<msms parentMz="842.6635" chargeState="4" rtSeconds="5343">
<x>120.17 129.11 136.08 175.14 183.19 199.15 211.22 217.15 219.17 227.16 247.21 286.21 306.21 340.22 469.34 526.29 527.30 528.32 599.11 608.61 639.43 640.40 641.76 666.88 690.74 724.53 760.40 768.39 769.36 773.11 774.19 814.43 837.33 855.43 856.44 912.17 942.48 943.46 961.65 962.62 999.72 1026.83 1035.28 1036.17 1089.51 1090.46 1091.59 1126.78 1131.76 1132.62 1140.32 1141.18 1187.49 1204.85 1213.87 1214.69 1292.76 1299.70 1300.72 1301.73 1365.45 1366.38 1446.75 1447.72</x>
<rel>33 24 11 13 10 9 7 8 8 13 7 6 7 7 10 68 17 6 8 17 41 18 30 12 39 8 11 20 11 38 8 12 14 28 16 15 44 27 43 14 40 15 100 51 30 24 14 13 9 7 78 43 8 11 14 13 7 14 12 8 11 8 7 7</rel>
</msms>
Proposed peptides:
#1 KIYKDQMEYMLQNHVFPLFSSELGYMR - 99%
Elemental formula: C154H231N37O42S3 | Calculated monoisotopic mass: 3366.6239 Da | Share of listed intensity explained: 62% | Bond coverage: 12 of 26 | Protein's organism: Homo sapiens | Precursor neutral mass: 3366.625 Da
Peak assignments: {"imm. F": 120.17, "imm. Y": 136.08, "y1": 175.14, "y2": 306.21, "y3": 469.34, "y4": 526.29, "y4 M+1": 527.30, "b14^3": 608.61, "y5": 639.43, "y5 M+1": 640.40, "b16^3": 690.74, "b18^3": 760.40, "y6": 768.39, "y6 M+1": 769.36, "y7-H2O": 837.33, "y7": 855.43, "y7 M+1": 856.44, "b14^2": 912.17, "y8": 942.48, "y8 M+1": 943.46, "b15^2": 961.65, "b16^2": 1035.28, "y9": 1089.51, "y9 M+1": 1090.46, "b18^2": 1140.32, "b19-H2O^2": 1204.85, "b19^2": 1213.87, "y11": 1299.70, "b22^2": 1365.45, "y12": 1446.75, "y12 M+1": 1447.72}

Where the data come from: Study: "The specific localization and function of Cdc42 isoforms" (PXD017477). Taxon: Homo sapiens. Sample details: strain: HEK; material: cell lysate; extract: GFP-Trap immunoprecipitation, on-bead trypsin/LysC digest; time: 2 days after transfection. Proteolysis was carried out with trypsin. The fragmentation method was HCD, and the measurements were made on Orbitrap Fusion. Fragments were measured at unit resolution, so match them within 0.5 m/z.